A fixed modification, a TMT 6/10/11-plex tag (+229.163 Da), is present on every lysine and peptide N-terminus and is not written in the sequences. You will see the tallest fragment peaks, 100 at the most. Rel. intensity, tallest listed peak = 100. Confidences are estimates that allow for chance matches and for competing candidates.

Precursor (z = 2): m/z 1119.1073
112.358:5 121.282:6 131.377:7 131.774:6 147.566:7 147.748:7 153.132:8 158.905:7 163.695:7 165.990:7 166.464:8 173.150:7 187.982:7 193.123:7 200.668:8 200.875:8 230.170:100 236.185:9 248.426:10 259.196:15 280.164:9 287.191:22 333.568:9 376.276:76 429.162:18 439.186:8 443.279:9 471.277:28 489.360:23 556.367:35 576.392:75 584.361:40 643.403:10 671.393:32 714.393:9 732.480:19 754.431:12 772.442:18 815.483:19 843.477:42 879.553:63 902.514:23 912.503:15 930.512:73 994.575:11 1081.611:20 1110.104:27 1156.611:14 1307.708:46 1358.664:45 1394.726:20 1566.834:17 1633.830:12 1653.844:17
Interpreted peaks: 376.276 is y_1+, 489.360 is y_2+, 576.392 is y_3+, 732.480 is y_5+, 879.553 is y_6+, 994.575 is y_7+, 1081.611 is y_8+, 1307.708 is y_10+, 1394.726 is y_11+, 1566.834 is y_13+, 1653.844 is y_14+, 287.191 is b_1+, 471.277 is b_3+, 584.361 is b_4+, 671.393 is b_5+, 772.442 is b_6+, 843.477 is b_7+, 930.512 is b_8+, 1156.611 is b_10+, 1358.664 is b_12+, 754.431 is b_6-H2O+, 912.503 is b_8-H2O+, 259.196 is a_1+, 443.279 is a_3+, 556.367 is a_4+, 643.403 is a_5+, 815.483 is a_7+, 902.514 is a_8+, 1110.104 is parent-H2O++, 429.162 is PESD internal, 230.170 is intact tag
Interpretation: GPSLSTASPESDFGVSLK (99%)
Intensity explained: 85%
Backbone bonds with an ion: 14 of 17
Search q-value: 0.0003
Protein: AHNAK nucleoprotein (AHNAK, A0A8C0MJ24)
Location: 5801-5818

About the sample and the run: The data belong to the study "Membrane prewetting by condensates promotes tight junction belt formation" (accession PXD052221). The sample originates from Canis lupus familiaris. Protein digestion was performed with trypsin. The mass spectrometer used for acquisition was Orbitrap Fusion Lumos.